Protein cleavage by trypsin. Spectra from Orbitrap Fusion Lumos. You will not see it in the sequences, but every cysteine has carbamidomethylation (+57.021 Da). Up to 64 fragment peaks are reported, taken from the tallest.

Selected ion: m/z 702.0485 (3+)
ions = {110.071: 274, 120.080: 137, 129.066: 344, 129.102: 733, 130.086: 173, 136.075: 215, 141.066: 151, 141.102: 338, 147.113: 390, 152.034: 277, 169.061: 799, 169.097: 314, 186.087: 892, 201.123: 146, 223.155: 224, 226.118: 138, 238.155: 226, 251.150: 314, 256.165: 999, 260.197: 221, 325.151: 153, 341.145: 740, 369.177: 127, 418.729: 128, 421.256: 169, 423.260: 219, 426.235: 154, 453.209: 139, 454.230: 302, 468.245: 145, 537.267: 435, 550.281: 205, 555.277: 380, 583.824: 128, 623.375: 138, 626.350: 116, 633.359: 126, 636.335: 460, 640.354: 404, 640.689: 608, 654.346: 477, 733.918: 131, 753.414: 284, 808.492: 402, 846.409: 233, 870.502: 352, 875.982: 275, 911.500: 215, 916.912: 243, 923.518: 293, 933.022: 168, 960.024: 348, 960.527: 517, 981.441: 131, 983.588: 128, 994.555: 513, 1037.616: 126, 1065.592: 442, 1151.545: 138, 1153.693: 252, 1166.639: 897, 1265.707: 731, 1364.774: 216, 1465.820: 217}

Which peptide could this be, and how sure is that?
GQPAGDLTVVTAADGKTVYLK, 0.99

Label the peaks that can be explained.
{"147.11": "y(1)", "260.20": "y(2)", "423.26": "y(3)", "623.38": "y(5)", "808.49": "y(7)", "923.52": "y(8)", "994.56": "y(9)", "1065.59": "y(10)", "1166.64": "y(11)", "583.82": "y(11)++", "1265.71": "y(12)", "633.36": "y(12)++", "1364.77": "y(13)", "1465.82": "y(14)", "875.98": "y(17)++", "911.50": "y(18)++", "960.02": "y(19)++", "640.35": "y(19)+++", "186.09": "b(2)", "129.10": "y(1)-H2O", "130.09": "y(1)-NH3", "169.06": "b(2)-NH3", "226.12": "internal-PAG", "341.15": "internal-PAGD", "454.23": "internal-PAGDL", "555.28": "internal-PAGDLT", "136.08": "imm(Y)", "640.69": "y(19)+++ iso1", "960.53": "y(19)++ iso1"}
Probably mixed in: HLAVLPLGGANITK [z=2] - b(2) 251.15, b(4) 421.26, y(9) 870.50, y(10) 983.59, y(12) 1153.69